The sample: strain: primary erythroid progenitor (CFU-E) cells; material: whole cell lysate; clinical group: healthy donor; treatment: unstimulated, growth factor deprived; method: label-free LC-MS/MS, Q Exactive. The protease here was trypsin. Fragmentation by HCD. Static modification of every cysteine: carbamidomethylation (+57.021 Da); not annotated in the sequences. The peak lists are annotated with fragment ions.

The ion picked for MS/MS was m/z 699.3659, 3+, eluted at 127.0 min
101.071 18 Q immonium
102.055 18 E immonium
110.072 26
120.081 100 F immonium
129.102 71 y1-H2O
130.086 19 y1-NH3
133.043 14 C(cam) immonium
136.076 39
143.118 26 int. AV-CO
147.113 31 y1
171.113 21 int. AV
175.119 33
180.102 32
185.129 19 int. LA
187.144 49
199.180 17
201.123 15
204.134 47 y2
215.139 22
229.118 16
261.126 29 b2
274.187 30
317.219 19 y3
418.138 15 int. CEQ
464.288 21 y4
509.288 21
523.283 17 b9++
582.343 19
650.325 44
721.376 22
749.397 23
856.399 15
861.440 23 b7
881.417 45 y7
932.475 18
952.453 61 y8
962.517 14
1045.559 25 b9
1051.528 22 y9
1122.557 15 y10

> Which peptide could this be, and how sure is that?
IM(+15.99)TEKELLAVACEQFLGK (0.99)

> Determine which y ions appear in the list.
y1, y2, y3, y4, y7, y8, y9 and y10.